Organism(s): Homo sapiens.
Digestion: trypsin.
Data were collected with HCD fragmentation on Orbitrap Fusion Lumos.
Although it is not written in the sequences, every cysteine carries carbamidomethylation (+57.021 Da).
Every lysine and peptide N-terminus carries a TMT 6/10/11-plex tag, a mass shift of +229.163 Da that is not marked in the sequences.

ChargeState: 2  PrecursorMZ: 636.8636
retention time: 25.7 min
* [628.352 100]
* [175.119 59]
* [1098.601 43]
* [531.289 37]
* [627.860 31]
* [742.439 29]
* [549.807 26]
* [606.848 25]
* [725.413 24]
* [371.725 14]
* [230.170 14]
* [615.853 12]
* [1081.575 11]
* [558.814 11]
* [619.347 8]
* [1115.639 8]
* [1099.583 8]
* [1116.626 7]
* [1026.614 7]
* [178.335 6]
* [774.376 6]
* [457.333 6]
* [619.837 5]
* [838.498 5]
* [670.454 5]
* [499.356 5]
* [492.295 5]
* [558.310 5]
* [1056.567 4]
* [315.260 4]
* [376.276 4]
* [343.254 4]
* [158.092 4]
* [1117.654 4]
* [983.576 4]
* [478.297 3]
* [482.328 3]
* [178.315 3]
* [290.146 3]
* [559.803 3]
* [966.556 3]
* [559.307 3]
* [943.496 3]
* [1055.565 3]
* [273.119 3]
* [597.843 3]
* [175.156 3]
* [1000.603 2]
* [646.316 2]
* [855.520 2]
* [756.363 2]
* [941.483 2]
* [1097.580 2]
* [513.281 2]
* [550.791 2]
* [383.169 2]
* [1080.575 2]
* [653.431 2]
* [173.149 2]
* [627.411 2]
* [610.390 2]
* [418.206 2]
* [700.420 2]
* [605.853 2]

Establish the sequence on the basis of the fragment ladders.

Neutral precursor mass: 1271.713 Da, from m/z 636.8636 at charge 2+.

y ladder from the C-terminus, baseline water + proton = 19.018:
y1 175.119: +156.101 = R
y2 290.146: +115.027 = D
y3 418.206: +128.060 = Q
y4 531.289: +113.083 = L/I
y5 646.316: +115.027 = D
y6 774.376: +128.060 = Q
Last y -> MH+ (whole peptide): 498.34 = maybe L/I + R, after taking off the terminal +229.16; order not shown

b series, read from the N-terminus, starting from a proton (1.007):
b1 343.254: +342.247 = L/I with the terminal +229.16
b2 499.356: +156.102 = R
b3 627.411: +128.055 = Q
b4 742.439: +115.028 = D
b5 855.520: +113.081 = L/I
b6 983.576: +128.056 = Q
b7 1098.601: +115.025 = D
Subtract the last b ion from the whole peptide (MH+, less water): 156.11 = R

The matched sequence, LRQDLQDR, has a theoretical mass of 1271.715 Da. Caveat: nothing in these steps tells L from I.

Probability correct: 99%
Matched peaks: 158.092: y(1)-NH3; 175.119: y(1); 230.170: whole tag; 273.119: y(2)-NH3; 290.146: y(2); 315.260: a(1); 343.254: b(1); 371.725: b(4)++; 418.206: y(3); 482.328: b(2)-NH3; 492.295: b(6)++; 499.356: b(2); 513.281: y(4)-H2O; 531.289: y(4); 549.807: b(7)++; 610.390: b(3)-NH3; 627.411: b(3); 627.860: precursor-H2O++; 628.352: precursor-NH3++; 646.316: y(5); 725.413: b(4)-NH3; 742.439: b(4); 756.363: y(6)-H2O; 774.376: y(6); 838.498: b(5)-NH3; 855.520: b(5); 966.556: b(6)-NH3; 983.576: b(6); 1081.575: b(7)-NH3; 1098.601: b(7)